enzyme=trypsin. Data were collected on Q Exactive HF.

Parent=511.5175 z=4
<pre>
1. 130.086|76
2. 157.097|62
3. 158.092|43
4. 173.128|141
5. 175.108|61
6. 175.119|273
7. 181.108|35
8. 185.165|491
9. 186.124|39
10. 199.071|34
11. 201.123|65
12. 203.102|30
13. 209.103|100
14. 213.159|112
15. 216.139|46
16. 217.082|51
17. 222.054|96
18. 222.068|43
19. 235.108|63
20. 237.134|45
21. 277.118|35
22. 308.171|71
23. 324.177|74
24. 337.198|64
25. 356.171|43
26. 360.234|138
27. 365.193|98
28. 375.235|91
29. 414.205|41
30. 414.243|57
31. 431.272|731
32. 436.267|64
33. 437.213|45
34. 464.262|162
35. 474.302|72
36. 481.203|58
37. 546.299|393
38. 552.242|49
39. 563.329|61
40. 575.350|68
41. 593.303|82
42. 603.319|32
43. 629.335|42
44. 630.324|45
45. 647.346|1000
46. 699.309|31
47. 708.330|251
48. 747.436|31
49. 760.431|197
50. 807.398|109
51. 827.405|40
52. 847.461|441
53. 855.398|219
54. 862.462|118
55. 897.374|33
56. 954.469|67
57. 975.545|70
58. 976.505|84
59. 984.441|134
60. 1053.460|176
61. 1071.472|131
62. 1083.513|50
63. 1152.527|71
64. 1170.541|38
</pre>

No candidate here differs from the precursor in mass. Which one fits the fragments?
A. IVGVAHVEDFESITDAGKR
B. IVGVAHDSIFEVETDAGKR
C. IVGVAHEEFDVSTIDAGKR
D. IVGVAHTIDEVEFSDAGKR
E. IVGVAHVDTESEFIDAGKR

Candidate A. Matches among the b and y ions: 11 for A, 8 for B, 8 for C, 6 for D and 6 for E.

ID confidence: 0.99
Peaks accounted for:
- 157.097: int VG
- 158.092: y1-NH3
- 173.128: int SI-CO
- 175.119: y1
- 181.108: int AH-CO
- 185.165: a2
- 186.124: int GK
- 199.071: int ES-H2O
- 201.123: int SI
- 209.103: int AH
- 213.159: b2
- 216.139: y4++
- 217.082: int ES
- 237.134: int HV
- 277.118: int FE
- 308.171: int VAH
- 324.177: y6++
- 360.234: y3
- 365.193: int GVAH
- 414.243: y4-NH3
- 431.272: y4
- 437.213: int AHVE
- 481.203: int HVED
- 546.299: y5
- 629.335: y6-H2O
- 630.324: y6-NH3
- 647.346: y6
- 760.431: y7
- 847.461: y8
- 976.505: y9